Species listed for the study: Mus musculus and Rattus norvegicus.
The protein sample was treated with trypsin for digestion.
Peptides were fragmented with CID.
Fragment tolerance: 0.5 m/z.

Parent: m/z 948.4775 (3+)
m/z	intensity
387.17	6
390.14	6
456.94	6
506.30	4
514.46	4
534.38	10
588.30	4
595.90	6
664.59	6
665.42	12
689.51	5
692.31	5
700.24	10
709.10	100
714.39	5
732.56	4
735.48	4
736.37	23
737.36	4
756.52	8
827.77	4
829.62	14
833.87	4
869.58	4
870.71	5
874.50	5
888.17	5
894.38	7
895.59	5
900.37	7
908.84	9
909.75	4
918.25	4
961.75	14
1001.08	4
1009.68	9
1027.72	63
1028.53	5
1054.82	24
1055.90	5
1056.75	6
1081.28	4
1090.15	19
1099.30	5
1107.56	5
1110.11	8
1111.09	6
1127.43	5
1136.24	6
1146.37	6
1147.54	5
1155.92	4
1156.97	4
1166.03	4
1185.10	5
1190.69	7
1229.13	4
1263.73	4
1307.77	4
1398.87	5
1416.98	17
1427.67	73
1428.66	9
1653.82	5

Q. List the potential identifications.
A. (pyro)-QFQFMAWPDHGVPEYPTPILAFLR (0.99)

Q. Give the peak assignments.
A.
y6: 732.56
y7 +P: 829.62
y9 +PT: 1027.72
y9++: 514.46
y10 +Y: 1190.69
y10++: 595.90
y12 +PE: 1416.98
y12++: 709.10
y17++: 961.75
y18++ +W: 1054.82
y19++ +A: 1090.15
y20++ +M: 1155.92
y21++ +F: 1229.13
b3 +(pyro)-QFQ: 387.17
b4 +F: 534.38
b5 +M: 665.42
b6 +A: 736.37
b12: 1427.67
b14 +PE: 1653.82
b15++ +Y: 908.84
b18++ +PTP: 1056.75
y9-H2O: 1009.68
y12-H2O: 1398.87
y12-H2O++: 700.24
b6 iso1: 737.36
y9 iso1: 1028.53
b12 iso1: 1428.66

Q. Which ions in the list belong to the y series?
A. y6, y7, y9, y10, y12, y17, y18, y19, y20 and y21.

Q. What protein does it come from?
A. Receptor-type tyrosine-protein phosphatase F (Ptprf, A2A8L5, Mus musculus), residues 1499 to 1522; it is shared, with other genes numbering 4.

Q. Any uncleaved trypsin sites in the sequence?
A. The peptide contains none.

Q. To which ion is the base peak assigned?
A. At m/z 709.10 the ion is y12++, which denotes the last 12 residues (PEYPTPILAFLR), charge 2+.